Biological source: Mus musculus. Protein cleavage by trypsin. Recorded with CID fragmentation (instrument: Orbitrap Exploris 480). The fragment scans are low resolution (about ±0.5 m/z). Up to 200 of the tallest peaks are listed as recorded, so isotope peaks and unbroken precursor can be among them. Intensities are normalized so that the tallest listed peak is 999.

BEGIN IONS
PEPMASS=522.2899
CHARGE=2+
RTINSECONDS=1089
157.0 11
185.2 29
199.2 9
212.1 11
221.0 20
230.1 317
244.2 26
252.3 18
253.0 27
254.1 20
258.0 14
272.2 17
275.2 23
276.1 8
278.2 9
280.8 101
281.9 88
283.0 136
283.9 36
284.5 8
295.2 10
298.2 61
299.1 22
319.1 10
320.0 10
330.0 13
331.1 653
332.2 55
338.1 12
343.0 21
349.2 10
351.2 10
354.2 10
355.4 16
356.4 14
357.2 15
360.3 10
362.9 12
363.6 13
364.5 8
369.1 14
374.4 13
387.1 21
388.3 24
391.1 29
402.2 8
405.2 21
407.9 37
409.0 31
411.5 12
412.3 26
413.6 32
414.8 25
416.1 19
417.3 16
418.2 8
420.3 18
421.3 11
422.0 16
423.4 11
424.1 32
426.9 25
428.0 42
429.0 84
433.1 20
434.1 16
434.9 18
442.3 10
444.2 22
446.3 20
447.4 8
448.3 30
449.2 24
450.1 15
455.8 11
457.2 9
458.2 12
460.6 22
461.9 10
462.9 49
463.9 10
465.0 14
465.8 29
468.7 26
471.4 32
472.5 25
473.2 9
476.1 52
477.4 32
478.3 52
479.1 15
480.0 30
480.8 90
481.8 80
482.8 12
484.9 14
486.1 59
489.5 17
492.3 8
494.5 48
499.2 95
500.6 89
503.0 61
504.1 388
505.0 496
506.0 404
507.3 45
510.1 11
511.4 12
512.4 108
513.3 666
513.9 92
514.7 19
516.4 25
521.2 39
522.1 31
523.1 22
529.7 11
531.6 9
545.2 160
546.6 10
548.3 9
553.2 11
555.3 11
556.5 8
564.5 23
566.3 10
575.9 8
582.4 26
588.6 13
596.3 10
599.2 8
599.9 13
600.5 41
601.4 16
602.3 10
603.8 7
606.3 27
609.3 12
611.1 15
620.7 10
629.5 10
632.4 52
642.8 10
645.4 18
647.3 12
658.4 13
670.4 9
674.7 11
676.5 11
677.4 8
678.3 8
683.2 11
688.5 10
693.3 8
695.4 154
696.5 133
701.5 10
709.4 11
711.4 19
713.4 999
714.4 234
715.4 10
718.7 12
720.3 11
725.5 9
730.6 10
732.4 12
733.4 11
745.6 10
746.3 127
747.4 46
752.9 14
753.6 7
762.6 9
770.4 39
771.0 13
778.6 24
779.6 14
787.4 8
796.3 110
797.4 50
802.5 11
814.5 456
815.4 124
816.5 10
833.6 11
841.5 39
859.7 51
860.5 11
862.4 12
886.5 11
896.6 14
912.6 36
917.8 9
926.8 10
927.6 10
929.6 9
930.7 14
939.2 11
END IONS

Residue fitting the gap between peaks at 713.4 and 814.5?
The step is 101.1; threonine (T) has residue mass 101.0 and matches it.

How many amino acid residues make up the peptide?
It contains 10 residues.

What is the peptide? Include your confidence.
{"AIINSTITPN": "confident, 99%"}

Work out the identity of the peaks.
y2 at 230.1; y3 at 331.1; y4 at 444.2; y5 at 545.2; y7 at 746.3; b2 at 185.2; b3 at 298.2; b4 at 412.3; b5 at 499.2; b7 at 713.4; b8 at 814.5; b7-18 at 695.4; b8-18 at 796.3; precursor-18^2+ at 513.3; b7 13C at 714.4; y7 13C at 747.4; b8 13C at 815.4

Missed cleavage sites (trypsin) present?
Count: 0.

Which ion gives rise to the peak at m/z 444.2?
m/z 444.2 = y4; the last 4 residues (ITPN), charge 1+.